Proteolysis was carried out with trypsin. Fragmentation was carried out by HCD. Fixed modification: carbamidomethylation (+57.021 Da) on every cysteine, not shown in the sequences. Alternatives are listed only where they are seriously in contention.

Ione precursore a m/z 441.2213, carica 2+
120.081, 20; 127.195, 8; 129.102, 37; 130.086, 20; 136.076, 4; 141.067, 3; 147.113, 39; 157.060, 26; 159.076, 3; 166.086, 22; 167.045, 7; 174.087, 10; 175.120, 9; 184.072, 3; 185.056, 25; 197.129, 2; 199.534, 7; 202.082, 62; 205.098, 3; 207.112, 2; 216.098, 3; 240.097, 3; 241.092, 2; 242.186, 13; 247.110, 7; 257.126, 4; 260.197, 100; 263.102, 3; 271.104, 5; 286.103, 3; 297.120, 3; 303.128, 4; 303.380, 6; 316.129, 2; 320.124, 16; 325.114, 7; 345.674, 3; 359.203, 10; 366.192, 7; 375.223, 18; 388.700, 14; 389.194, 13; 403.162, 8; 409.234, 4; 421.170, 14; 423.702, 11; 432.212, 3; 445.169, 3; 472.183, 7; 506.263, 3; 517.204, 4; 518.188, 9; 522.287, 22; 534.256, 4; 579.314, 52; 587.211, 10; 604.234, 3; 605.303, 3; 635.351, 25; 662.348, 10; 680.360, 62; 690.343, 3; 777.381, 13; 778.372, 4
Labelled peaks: 147.113: y1, 260.197: y2, 375.223: y3, 522.287: y4, 579.314: y5, 680.360: y6, 202.082: b2, 303.128: b3, 129.102: y1-H2O, 130.086: y1-NH3, 242.186: y2-H2O, 662.348: y6-H2O, 777.381: y7-NH3, 388.700: y7-H2O++, 389.194: y7-NH3++, 184.072: b2-H2O, 185.056: b2-NH3, 286.103: b3-NH3, 604.234: b6-H2O, 174.087: a2, 432.212: precursor-H2O++, 141.067: int(TG-H2O), 159.076: int(TG), 205.098: int(GF), 216.098: int(NT), 263.102: int(FD), 320.124: int(GFD), 421.170: int(TGFD), 120.081: imm. F
Interpretation: SNTGFDLK
Conf.: high
Other contenders: none close
Mods: none; Theoretical neutral mass: 880.4290 Da; Error: -1.1 ppm; Backbone bonds with an ion: 6 of 7; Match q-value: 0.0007; Order taken from the database: S1-N2